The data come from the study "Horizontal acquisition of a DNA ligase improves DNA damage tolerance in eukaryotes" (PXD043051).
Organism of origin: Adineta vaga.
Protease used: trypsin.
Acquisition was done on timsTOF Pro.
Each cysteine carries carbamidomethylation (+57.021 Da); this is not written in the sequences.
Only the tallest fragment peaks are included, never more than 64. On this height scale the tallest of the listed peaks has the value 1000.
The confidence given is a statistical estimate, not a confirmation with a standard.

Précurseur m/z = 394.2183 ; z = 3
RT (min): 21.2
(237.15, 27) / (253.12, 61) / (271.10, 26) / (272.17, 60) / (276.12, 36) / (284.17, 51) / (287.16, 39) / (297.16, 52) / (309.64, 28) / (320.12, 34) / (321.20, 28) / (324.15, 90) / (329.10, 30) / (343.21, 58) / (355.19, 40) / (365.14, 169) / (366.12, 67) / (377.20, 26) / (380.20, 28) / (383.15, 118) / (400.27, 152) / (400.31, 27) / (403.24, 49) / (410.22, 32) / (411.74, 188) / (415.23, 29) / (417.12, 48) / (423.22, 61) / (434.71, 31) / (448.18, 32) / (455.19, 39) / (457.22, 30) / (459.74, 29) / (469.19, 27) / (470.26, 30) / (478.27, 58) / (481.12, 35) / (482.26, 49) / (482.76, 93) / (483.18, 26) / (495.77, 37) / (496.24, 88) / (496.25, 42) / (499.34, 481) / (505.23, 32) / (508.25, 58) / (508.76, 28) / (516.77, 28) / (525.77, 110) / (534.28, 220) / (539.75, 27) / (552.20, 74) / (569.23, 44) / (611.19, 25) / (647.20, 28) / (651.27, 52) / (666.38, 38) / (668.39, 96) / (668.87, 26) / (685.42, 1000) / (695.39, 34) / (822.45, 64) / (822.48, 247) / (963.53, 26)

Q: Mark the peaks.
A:
272.17,y2
324.15,internal HW
343.21,y5^2
383.15,internal NMH
400.27,y3
411.74,y6^2
423.22,internal HWV
496.24,b4
499.34,y4
525.77,y8-17^2
534.28,y8^2
569.23,internal NMHW
668.39,y5-17
685.42,y5
822.48,y6

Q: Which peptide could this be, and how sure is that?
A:
1. LNMHWVKPR	almost certain, 99%

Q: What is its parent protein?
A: 26S proteasome non-ATPase regulatory subunit 13 (EDS130_LOCUS13515, A0A814EZN9, Adineta ricciae), residues 331 to 339; it is shared, with other genes numbering 23.

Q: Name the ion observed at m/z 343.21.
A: It is y5^2 at m/z 343.21: the last 5 residues (WVKPR), charge 2+.